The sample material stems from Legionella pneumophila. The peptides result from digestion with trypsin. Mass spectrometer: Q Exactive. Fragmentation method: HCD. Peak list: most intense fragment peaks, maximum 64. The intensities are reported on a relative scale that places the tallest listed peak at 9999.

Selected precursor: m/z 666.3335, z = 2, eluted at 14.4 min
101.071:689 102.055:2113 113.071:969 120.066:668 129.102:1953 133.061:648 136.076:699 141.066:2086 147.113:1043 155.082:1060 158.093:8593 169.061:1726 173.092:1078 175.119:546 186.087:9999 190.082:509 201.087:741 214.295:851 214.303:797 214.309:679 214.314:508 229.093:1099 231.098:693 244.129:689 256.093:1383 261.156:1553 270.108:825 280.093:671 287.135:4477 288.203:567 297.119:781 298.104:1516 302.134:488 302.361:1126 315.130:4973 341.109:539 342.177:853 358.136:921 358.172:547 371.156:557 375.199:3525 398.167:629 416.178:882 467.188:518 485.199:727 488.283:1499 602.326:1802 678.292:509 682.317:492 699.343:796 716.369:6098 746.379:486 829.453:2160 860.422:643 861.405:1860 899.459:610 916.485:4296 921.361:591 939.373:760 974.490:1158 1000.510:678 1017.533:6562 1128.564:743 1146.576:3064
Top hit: NAETSINNLNNK (99%)
Modifications: none | Molecular formula: C53H90N18O22 | Error: +3.6 ppm | Cleavages seen: 10 of 11 | Neutral mass: 1330.652 Da | Specificity: one end was not made by the enzyme | Residues whose order the peaks leave open: N1-A2
Peak annotations: 102.055 is immonium E, 129.102 is y1-H2O, 147.113 is y1, 158.093 is a2, 169.061 is b2-NH3, 173.092 is int. AE-CO, 186.087 is b2, 201.087 is int. AE, 229.093 is int. NN, 231.098 is int. ET, 244.129 is y2-NH3, 261.156 is y2, 287.135 is a3, 297.119 is b3-H2O, 298.104 is b3-NH3, 302.134 is int. AET, 315.130 is b3, 342.177 is int. INN, 358.172 is y3-NH3, 375.199 is y3, 398.167 is b4-H2O, 416.178 is b4, 485.199 is b5-H2O, 488.283 is y4, 602.326 is y5, 699.343 is y6-NH3, 716.369 is y6, 829.453 is y7, 899.459 is y8-NH3, 916.485 is y8, 1000.510 is y9-NH3, 1017.533 is y9, 1128.564 is y10-H2O, 1146.576 is y10